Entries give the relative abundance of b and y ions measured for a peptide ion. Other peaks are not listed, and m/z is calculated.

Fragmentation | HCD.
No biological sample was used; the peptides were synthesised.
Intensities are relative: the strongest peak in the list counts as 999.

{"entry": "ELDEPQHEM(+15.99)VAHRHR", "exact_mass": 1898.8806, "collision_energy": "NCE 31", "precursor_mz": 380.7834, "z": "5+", "peaks": [[175.119, 999, "y1"], [234.643, 53, "y3 2+"], [243.134, 31, "b2"], [303.173, 288, "y4 2+"], [312.178, 195, "y2"], [338.691, 624, "y5 2+"], [351.179, 16, "y8 3+"], [358.161, 37, "b3"], [388.225, 478, "y6 2+"], [396.865, 404, "y9 3+"], [439.551, 190, "y10 3+"], [461.743, 259, "y7 2+"], [471.902, 626, "y11 3+"], [526.264, 399, "y8 2+"], [594.794, 589, "y9 2+"], [605.338, 29, "y4"], [658.823, 175, "y10 2+"], [707.349, 18, "y11 2+"], [775.443, 18, "y6"]]}

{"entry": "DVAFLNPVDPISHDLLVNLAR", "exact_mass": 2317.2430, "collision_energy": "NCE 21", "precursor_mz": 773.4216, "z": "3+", "peaks": [[215.103, 206, "b2"], [286.140, 306, "b3"], [433.208, 290, "b4"], [546.292, 179, "b5"], [569.322, 18, "y10 2+"], [660.335, 119, "b6"], [674.391, 102, "y12 2+"], [731.904, 40, "y13 2+"], [781.438, 24, "y14 2+"], [829.965, 999, "y15 2+"], [886.986, 841, "y16 2+"], [943.528, 595, "y17 2+"], [1017.063, 305, "y18 2+"], [1052.581, 258, "y19 2+"], [1347.774, 14, "y12"]]}

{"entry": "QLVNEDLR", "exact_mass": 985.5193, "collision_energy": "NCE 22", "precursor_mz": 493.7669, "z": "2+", "peaks": [[175.119, 81, "y1"], [242.150, 244, "b2"], [288.203, 634, "y2"], [323.661, 75, "y5 2+"], [341.218, 103, "b3"], [373.196, 369, "y6 2+"], [403.230, 225, "y3"], [429.738, 14, "y7 2+"], [455.261, 11, "b4"], [532.273, 269, "y4"], [646.315, 999, "y5"], [699.331, 79, "b6"], [745.384, 732, "y6"], [858.468, 60, "y7"]]}